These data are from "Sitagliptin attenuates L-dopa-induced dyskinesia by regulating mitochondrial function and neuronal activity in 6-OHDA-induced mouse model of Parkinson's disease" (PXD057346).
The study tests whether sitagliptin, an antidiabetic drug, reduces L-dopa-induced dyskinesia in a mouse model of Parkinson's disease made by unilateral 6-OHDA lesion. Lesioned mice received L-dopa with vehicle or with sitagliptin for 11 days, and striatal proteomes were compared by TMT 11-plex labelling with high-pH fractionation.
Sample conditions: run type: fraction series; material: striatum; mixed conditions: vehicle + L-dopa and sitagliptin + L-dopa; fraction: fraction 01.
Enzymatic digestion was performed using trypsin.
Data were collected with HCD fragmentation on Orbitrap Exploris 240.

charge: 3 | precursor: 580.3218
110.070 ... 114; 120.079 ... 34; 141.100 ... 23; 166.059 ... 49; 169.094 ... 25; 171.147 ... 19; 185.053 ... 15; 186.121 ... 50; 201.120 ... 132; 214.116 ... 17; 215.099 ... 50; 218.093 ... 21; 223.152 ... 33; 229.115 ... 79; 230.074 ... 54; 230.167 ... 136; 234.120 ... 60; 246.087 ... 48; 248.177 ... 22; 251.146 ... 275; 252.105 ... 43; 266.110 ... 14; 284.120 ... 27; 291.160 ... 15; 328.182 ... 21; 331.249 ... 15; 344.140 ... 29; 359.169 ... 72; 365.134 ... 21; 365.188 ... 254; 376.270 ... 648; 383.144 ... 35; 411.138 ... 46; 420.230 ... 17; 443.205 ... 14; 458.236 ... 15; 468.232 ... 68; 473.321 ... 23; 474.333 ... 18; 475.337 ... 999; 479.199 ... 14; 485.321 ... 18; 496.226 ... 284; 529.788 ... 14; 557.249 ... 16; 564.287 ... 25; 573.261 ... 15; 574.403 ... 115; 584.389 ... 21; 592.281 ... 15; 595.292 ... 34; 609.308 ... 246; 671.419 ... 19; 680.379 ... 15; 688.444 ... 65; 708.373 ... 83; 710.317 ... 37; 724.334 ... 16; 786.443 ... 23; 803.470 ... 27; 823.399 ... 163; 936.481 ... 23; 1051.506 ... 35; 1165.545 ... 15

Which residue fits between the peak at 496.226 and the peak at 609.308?
The observed gap, 113.082, agrees with the residue mass of leucine or isoleucine (L/I), 113.084.

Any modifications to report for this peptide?
Yes, it carries a TMT 6/10/11-plex tag on K13.

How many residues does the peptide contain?
Residues: 13.

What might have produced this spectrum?
1. LHNMIVDLDNVVK(+229.16) (0.99)

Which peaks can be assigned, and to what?
immonium H (110.07), int. NV-28 (186.12), int. DL-28 (201.12), int. NV (214.12), int. VD (215.10), int. NM-28 (218.09), a2 (223.15), int. DL (229.12), int. DN (230.07), whole tag (230.17), int. NM (246.09), b2 (251.15), int. HN (252.11), int. IVD (328.18), int. DLD (344.14), int. NMI (359.17), b3 (365.19), y1 (376.27), int. HNM (383.14), int. VDLD (443.21), int. NMIV (458.24), a4 (468.23), y2 (475.34), b4-17 (479.20), b4 (496.23), y3 (574.40), b5-17 (592.28), b5 (609.31), y4-17 (671.42), a6 (680.38), y4 (688.44), b6 (708.37), y5-17 (786.44), y5 (803.47), b7 (823.40), b8 (936.48), b9 (1051.51), b10 (1165.55)

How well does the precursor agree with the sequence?
m/z (calc) = 580.3290; error = -12.3 ppm.

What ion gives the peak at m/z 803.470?
mz=803.470; ion=y5; description=the last 5 residues (DNVVK), charge 1+

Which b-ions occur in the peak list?
b2, b3, b4, b5, b6, b7, b8, b9 and b10.